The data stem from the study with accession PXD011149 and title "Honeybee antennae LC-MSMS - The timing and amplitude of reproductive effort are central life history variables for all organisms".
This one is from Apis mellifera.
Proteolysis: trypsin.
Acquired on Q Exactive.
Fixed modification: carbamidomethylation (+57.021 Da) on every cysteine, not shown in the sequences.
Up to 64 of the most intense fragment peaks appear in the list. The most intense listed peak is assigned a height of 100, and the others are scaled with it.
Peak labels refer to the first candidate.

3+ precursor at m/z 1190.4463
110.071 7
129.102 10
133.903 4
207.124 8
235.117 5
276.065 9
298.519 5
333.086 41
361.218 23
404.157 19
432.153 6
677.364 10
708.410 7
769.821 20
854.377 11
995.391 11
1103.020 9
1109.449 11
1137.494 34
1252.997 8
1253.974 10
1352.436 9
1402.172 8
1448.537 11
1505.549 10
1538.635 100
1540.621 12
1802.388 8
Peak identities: 361.218 -> y3 | 854.377 -> y7 | 1137.494 -> y10 | 1538.635 -> y14 | 769.821 -> y14++ | 995.391 -> y18++ | 1109.449 -> y20++ | 1252.997 -> y23++ | 1505.549 -> y27++ | 276.065 -> b2 | 333.086 -> b3 | 432.153 -> b4 | 1352.436 -> b12 | 404.157 -> a4 | 207.124 -> internal PH-CO | 235.117 -> internal PH | 110.071 -> H immonium
Candidates:
* CDGVKDCDDGDDEVGCPHPGCSPGEFACDVSR	fairly high, 90%
Modified residues: only the fixed ones | Calculated monoisotopic mass: 3568.3330 Da | Mass error: -4.5 ppm | Matched intensity: 78% | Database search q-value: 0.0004 | Protein: Basement membrane-specific heparan sulfate proteoglycan core protein isoform X32 (LOC409722, A0A7M7MMJ1) | Protein positions: 383-414